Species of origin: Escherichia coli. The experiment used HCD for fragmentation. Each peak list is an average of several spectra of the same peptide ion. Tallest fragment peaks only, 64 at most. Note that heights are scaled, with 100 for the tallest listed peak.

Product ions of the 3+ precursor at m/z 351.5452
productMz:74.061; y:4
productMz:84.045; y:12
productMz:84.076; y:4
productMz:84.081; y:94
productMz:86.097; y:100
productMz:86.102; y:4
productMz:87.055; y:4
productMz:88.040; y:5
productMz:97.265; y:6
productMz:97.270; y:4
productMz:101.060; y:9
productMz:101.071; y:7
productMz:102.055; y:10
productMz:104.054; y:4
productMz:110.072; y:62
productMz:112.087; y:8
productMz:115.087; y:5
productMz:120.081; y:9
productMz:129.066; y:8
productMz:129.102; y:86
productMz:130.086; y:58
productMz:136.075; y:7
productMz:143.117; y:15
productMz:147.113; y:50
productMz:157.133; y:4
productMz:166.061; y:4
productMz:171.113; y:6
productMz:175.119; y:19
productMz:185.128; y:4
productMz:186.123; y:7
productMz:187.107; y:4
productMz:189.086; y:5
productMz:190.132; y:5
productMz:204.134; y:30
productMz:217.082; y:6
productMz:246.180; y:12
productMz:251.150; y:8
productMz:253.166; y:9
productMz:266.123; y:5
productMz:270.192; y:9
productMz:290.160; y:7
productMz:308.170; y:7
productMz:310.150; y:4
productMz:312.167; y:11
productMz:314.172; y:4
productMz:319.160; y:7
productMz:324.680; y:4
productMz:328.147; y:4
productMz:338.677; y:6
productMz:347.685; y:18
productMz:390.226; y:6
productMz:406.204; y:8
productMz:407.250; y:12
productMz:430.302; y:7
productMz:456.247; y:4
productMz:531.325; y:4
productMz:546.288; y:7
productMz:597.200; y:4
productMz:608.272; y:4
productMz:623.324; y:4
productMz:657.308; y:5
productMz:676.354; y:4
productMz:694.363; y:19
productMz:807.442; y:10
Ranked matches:
1) IRHSEALVK, 99%
Modified residues: none
Chemical formula: C46H81N15O13
Theoretical neutral mass: 1051.6138 Da
Matched intensity: 72%
Backbone bonds with an ion: 6 of 8
Species: Escherichia coli
Peaks accounted for: 74.06 = y1^2 | 84.05 = Imm-E-H2O | 84.08 = Imm-K-NH3 | 86.10 = Imm-L/I | 102.06 = Imm-E | 110.07 = Imm-H | 112.09 = Imm-R-NH3 | 129.10 = y1-H2O | 130.09 = y1-NH3 | 147.11 = y1 | 157.13 = internal AL-CO | 185.13 = internal AL | 189.09 = internal SE-CO | 217.08 = internal SE | 246.18 = y2 | 253.17 = b2-NH3 | 270.19 = b2 | 312.17 = b5^2 | 314.17 = internal EAL | 338.68 = b6-H2O^2 | 347.69 = b6^2 | 390.23 = b3-NH3 | 407.25 = b3 | 430.30 = y4 | 623.32 = b5 | 676.35 = b6-H2O | 694.36 = b6 | 807.44 = b7